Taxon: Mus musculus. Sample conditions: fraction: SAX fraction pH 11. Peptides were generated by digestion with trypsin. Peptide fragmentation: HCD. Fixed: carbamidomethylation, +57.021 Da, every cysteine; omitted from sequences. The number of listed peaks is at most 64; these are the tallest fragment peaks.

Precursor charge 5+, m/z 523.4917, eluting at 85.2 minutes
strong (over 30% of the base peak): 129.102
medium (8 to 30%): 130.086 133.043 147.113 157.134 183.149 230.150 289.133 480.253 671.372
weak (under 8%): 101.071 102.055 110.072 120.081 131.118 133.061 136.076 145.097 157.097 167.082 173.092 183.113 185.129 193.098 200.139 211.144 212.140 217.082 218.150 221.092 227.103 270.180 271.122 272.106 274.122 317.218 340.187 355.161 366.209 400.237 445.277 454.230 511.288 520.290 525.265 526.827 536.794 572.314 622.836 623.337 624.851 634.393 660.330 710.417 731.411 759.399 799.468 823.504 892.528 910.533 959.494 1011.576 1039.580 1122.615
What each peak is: 147.113 = y1+ +K, 218.150 = y2+ +A, 317.218 = y3+ +V, 445.277 = y4+ +Q, 671.372 = y6+ +PE, 799.468 = y7+ +K, 400.237 = y7++, 959.494 = y8+ +C, 480.253 = y8++, 536.794 = y9++ +I, 572.314 = y10++ +A, 622.836 = y11++ +T, 230.150 = b2+ +TK, 526.827 = b9++, 129.102 = y1-H2O+, 130.086 = y1-NH3+, 200.139 = y2-H2O+, 212.140 = b2-H2O+, 340.187 = internal PLE, 355.161 = internal PEQ, 454.230 = internal PEQV, 525.265 = internal PEQVA, 710.417 = internal PLETRL, 101.071 = Imm-Q, 102.055 = Imm-E, 133.043 = Imm-C(cam), 623.337 = y11++ isotope
ID: TKPLETRLISETTAICKPEQVAK
ID confidence: almost certain
Mass error: +0.5 ppm; Protein's organism: Mus musculus; Neutral mass: 2612.422 Da; Stretches of unproven order: T1-K2, P3-I9, S10-T12, P18-E19